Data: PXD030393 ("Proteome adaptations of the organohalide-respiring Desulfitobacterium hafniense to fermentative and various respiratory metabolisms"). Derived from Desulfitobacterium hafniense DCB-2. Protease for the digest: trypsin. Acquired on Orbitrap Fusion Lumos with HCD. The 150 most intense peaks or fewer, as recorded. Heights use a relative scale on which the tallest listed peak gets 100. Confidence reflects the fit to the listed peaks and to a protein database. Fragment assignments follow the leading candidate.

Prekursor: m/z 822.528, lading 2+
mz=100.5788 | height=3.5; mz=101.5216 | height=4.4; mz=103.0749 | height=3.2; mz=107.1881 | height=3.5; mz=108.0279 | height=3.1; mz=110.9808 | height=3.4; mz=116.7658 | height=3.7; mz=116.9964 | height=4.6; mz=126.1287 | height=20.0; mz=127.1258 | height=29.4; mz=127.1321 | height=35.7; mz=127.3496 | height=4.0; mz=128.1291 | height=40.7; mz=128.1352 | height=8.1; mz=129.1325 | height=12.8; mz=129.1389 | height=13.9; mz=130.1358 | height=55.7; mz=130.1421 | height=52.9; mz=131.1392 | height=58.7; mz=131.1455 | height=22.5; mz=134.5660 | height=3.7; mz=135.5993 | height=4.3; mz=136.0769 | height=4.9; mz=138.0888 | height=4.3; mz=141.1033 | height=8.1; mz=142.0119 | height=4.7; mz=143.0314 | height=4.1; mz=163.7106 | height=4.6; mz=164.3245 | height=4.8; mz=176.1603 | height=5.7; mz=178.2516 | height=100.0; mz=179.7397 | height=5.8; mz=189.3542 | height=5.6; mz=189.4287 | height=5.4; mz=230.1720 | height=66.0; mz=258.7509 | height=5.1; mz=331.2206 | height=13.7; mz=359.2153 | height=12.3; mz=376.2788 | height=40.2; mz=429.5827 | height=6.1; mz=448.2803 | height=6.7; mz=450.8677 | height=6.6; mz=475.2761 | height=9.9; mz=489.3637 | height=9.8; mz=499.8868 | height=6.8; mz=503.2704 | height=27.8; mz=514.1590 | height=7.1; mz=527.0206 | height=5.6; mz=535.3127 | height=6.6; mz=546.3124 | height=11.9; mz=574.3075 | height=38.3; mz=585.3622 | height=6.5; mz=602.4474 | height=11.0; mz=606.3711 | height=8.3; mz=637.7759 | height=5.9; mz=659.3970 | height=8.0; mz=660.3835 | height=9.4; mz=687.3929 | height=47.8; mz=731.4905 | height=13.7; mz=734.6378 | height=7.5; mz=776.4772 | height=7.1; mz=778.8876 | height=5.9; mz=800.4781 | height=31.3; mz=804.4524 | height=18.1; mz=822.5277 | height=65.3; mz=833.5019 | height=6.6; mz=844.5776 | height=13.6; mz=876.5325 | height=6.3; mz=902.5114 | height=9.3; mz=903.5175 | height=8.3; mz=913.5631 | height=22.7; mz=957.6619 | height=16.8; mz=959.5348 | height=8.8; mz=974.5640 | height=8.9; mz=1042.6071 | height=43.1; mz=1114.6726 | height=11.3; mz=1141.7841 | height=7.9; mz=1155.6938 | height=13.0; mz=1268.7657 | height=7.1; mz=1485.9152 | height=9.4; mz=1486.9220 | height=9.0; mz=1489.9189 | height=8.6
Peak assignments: y1 at 376.2788; y2 at 489.3637; y3 at 602.4474; y4 at 731.4905; y5 at 844.5776; y6 at 957.6619; y8 at 1141.7841; b1 at 359.2153; b3 at 503.2704; b4 at 574.3075; b5 at 687.3929; b6 at 800.4781; b7 at 913.5631; b8 at 1042.6071; b9 at 1155.6938; b10 at 1268.7657; a1 at 331.2206; a3 at 475.2761; a4 at 546.3124; a5 at 659.3970; p++ at 822.5277; tag ion at 230.1720; reporter at 126.1287; reporter at 127.1258; reporter at 127.1321; reporter at 128.1291; reporter at 128.1352; reporter at 129.1325; reporter at 129.1389; reporter at 130.1358; reporter at 130.1421; reporter at 131.1392; reporter at 131.1455
Peptide: [+229.1629]-EGSAIILELIK[+229.1629], very high, 99%
Modified residues: a TMT 6/10/11-plex tag on the N-terminus and a TMT 6/10/11-plex tag on K11
Monoisotopic mass: 1643.0275 Da
Intensity explained: 69%
Bond coverage: 9 of 10
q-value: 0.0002
Source protein: Molybdopterin oxidoreductase (Dhaf_2648, B8FW62)
Residues: 464-474
Species: Desulfitobacterium hafniense
Order not shown by the fragments: G2-S3